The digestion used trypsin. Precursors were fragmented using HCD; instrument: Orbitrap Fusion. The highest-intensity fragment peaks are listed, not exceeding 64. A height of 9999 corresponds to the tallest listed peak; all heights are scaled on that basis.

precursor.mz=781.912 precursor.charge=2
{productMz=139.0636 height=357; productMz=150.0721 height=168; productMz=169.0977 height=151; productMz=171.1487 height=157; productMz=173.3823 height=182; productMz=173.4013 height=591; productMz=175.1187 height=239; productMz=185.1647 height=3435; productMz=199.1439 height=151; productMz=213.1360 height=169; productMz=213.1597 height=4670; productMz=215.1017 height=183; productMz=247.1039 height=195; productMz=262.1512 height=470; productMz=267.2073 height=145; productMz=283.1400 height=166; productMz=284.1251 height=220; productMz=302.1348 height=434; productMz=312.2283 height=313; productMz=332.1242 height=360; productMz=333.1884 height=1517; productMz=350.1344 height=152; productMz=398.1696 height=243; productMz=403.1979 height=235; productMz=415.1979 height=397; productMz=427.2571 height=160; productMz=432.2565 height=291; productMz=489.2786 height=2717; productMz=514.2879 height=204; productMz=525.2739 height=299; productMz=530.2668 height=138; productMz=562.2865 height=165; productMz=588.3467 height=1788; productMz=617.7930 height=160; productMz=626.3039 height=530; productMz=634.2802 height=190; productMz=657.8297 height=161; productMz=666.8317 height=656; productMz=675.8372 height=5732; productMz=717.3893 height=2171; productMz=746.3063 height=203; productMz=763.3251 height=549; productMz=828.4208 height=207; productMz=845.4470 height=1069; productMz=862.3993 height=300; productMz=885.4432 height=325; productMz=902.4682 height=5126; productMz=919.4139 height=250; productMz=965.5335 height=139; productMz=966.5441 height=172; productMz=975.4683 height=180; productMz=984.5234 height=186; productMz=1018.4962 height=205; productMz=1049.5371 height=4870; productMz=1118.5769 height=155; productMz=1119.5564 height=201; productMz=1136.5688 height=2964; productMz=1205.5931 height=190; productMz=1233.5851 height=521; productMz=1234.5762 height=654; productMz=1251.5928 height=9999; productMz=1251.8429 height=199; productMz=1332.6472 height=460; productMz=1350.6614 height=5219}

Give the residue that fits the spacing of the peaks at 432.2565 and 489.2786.
Delta = 57.0221; match: glycine (G) (residue mass 57.0215).

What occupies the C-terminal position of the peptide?
Arginine, symbol R.

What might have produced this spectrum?
LVVN(+0.98)SFGQEVGVASR [near certain, 99%]

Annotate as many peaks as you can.
175.1187 is y_1; 262.1512 is y_2; 333.1884 is y_3; 432.2565 is y_4; 489.2786 is y_5; 588.3467 is y_6; 717.3893 is y_7; 845.4470 is y_8; 902.4682 is y_9; 1049.5371 is y_10; 525.2739 is y_10++; 1136.5688 is y_11; 1251.5928 is y_12; 626.3039 is y_12++; 1350.6614 is y_13; 675.8372 is y_13++; 213.1597 is b_2; 312.2283 is b_3; 427.2571 is b_4; 514.2879 is b_5; 885.4432 is y_9-NH3; 1233.5851 is y_12-H2O; 1234.5762 is y_12-NH3; 617.7930 is y_12-NH3++; 1332.6472 is y_13-H2O; 666.8317 is y_13-H2O++; 828.4208 is b_8-H2O; 185.1647 is a_2; 171.1487 is int. VV-CO; 199.1439 is int. VV; 215.1017 is int. VN(+0.98); 284.1251 is int. VN(+0.98)S-H2O; 302.1348 is int. VN(+0.98)S; 332.1242 is int. N(+0.98)SF-H2O; 350.1344 is int. N(+0.98)SF

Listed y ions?
y1, y2, y3, y4, y5, y6, y7, y8, y9, y10, y11, y12 and y13.

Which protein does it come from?
Penicillin-binding protein PbpB (pbpB1, A0A0D8FXR8), residues 215 to 229.